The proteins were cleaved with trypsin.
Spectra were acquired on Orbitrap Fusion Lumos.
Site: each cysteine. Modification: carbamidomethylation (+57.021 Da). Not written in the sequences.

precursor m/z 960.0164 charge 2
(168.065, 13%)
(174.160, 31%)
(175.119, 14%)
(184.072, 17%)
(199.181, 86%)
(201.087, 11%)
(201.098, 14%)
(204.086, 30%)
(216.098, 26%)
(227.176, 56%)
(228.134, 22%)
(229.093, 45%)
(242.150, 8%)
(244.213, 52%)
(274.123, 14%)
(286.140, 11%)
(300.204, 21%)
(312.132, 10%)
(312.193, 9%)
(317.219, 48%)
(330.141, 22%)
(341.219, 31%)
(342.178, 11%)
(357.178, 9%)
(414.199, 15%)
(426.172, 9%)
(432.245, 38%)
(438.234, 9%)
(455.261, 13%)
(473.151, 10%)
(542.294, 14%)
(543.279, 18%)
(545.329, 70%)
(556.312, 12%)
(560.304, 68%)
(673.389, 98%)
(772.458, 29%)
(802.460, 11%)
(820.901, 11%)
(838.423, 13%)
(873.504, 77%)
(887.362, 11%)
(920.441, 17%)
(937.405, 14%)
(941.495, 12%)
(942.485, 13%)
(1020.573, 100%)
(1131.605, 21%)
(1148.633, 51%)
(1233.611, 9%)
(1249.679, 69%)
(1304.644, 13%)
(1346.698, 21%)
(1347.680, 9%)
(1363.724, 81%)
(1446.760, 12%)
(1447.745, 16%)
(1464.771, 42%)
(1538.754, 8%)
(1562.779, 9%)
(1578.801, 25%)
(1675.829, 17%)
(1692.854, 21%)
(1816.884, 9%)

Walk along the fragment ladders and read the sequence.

The precursor at m/z 960.0164, charge 2+, has a neutral mass of 1918.018 Da.

y series, C-terminal end first, starting from the mass of water plus a proton (19.018):
y? 317.219: +298.201 = a gap of unknown composition
y? 432.245: +115.026 = D
y? 560.304: +128.059 = Q
y? 673.389: +113.085 = L/I
y? 772.458: +99.069 = V
y? 873.504: +101.046 = T
y? 1020.573: +147.069 = F
y? 1148.633: +128.060 = Q
y? 1249.679: +101.046 = T
y? 1363.724: +114.045 = N
y? 1464.771: +101.047 = T
y? 1578.801: +114.030 = N
y? 1692.854: +114.053 = N
End of the y ladder to MH+: 226.17 = possibly L/I + L/I

b ions in order from the N-terminus, measured from a proton (1.007):
b2 227.176: +226.169 = possibly L/I + L/I
b3 341.219: +114.043 = N
b4 455.261: +114.042 = N
b5 556.312: +101.051 = T

Combined: (226.169 Da)NNTNTQFTVLQD(298.201 Da). These steps give only the mass of each gap. Mass does not tell L from I, so L stands for either.

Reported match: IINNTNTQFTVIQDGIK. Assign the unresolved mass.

Gap 226.169 -> II (226.168)
Gap 298.201 -> GIK (298.200)
Total: 1918.016 Da calculated, 1918.018 Da from the precursor.

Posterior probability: 0.99
Explained peaks: {"1020.573": "y9", "673.389": "y6", "199.181": "a2", "1363.724": "y12", "873.504": "y8", "1249.679": "y11", "560.304": "y5", "227.176": "b2", "1148.633": "y10", "317.219": "y3", "229.093": "internal-NN", "1464.771": "y13", "432.245": "y4", "341.219": "b3", "772.458": "y7", "216.098": "internal-NT", "1578.801": "y14", "330.141": "internal-NNT", "228.134": "internal-IN", "1131.605": "y10-NH3", "1692.854": "y15", "1346.698": "y12-NH3", "543.279": "y5-NH3", "1675.829": "y15-NH3", "1447.745": "y13-NH3", "414.199": "internal-IQDG", "201.098": "internal-NN-CO", "542.294": "y5-H2O", "838.423": "y15-NH3²⁺", "455.261": "b4", "1446.760": "y13-H2O", "556.312": "b5", "342.178": "internal-INN", "286.140": "internal-DGI", "312.132": "internal-NNT-H2O", "357.178": "internal-IQD", "438.234": "b4-NH3", "242.150": "internal-IQ"}